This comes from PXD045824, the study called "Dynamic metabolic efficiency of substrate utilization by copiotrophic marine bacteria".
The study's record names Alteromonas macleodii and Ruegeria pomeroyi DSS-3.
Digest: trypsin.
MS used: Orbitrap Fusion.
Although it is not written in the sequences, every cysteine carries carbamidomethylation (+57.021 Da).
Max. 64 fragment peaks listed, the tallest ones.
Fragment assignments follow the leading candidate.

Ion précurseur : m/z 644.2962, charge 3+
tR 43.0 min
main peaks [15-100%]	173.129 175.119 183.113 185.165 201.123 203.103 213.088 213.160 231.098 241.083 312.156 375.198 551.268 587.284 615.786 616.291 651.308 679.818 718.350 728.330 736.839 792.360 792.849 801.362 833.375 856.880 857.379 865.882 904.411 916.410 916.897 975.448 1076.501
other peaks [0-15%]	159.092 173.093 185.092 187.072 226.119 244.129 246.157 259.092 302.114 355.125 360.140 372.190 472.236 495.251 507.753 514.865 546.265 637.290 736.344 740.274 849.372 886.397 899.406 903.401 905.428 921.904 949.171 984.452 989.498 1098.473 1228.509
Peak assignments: y1 +R at 175.119, y3 +AE at 375.198, y5 +PD at 587.284, y6++ +R at 372.190, y8++ +AE at 472.236, y9++ +A at 507.753, y10++ +S at 551.268, y11++ +E at 615.786, y12++ +A at 651.308, y13++ +G at 679.818, y14++ +N at 736.839, y15++ +E at 801.362, y16++ +E at 865.882, y17++ +T at 916.410, b2 +VT at 201.123, y14-NH3++ at 728.330, y15-H2O++ at 792.360, y15-NH3++ at 792.849, y16-H2O++ at 856.880, b2-H2O at 183.113, b3-H2O at 312.156, a2 at 173.129, internal-PD-CO at 185.092, internal-DA at 187.072, internal-TE-CO at 203.103, internal-PD at 213.088, internal-TE at 231.098, internal-EE-H2O at 241.083, internal-EE at 259.092, internal-TEE at 360.140, y11++ M+1 at 616.291, y16-H2O++ M+1 at 857.379
Best hit: VTEENGAESAAERPDAER, 99%
Molecular formula: C76H123N25O34
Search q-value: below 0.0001
Source protein: ABC transporter, ATP-binding/permease protein (SPO1995, Q5LRX6)
Location: 561-578
Precursor neutral mass: 1929.867 Da
Stretches of unproven order: A11-E12, P14-D15, A16-E17